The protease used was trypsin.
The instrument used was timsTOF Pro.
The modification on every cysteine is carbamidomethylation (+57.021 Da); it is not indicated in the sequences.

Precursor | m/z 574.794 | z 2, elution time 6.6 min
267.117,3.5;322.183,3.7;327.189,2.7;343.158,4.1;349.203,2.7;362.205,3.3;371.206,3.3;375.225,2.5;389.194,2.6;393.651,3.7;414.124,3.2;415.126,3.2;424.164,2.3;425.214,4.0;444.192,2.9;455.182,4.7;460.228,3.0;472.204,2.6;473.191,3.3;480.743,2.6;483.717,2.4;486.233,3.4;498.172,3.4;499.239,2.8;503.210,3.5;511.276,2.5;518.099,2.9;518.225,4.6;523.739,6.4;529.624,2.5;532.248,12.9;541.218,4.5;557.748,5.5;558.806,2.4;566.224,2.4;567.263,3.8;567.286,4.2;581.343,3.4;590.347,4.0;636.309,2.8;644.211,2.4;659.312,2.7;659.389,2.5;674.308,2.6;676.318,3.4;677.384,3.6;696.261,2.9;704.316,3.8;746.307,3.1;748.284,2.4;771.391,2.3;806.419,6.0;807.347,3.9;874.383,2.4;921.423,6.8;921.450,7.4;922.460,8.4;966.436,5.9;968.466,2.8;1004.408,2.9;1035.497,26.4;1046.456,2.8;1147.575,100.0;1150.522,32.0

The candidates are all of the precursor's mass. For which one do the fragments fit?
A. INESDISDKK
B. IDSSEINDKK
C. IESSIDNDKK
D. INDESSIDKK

It's D: INDESSIDKK.

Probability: 99%
Peak identities:
mz,ion
343.158,b3
455.182,b4-NH3
472.204,b4
541.218,b5-H2O
590.347,y5
677.384,y6
806.419,y7
874.383,b8
921.450,y8
922.460,y8 M+1
1035.497,y9